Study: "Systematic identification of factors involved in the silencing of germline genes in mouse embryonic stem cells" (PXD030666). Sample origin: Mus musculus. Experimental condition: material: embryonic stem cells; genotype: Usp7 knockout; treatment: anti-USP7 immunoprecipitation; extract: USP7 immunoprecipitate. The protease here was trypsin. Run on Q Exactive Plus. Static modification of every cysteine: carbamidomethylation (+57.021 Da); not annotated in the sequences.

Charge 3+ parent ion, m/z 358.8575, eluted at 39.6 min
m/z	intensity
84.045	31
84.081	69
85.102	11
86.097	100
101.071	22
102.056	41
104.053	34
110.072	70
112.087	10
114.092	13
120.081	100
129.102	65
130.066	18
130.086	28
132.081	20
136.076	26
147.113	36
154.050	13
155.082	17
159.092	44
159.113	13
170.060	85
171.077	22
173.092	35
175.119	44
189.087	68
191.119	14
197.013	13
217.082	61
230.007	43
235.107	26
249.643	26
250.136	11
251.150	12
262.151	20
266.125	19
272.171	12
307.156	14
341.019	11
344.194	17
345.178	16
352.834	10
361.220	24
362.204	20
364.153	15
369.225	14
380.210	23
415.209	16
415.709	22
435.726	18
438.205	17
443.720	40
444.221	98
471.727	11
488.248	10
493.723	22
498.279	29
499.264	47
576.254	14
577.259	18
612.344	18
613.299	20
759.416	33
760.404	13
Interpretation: VSEFLHQSK
Assignment confidence: 99%
PTMs: none | Chemical formula: C48H75N13O15 | Theoretical neutral mass: 1073.5506 Da | Explained intensity: 44% | Protein's organism: Mus musculus | Observed mass: 1073.551 Da
Peak assignments: 84.045 imm(E-H2O), 84.081 imm(K-NH3), 86.097 imm(L/I), 101.071 imm(Q), 102.056 imm(E), 110.072 imm(H), 120.081 imm(F), 129.102 y1-H2O, 130.086 y1-NH3, 147.113 y1, 159.113 a2, 173.092 y3-NH3++, 250.136 y4++, 344.194 y3-H2O, 345.178 y3-NH3, 362.204 y3, 364.153 int(SEF), 380.210 y6++, 435.726 y7-H2O++, 488.248 y8++, 499.264 y4, 612.344 y5, 759.416 y6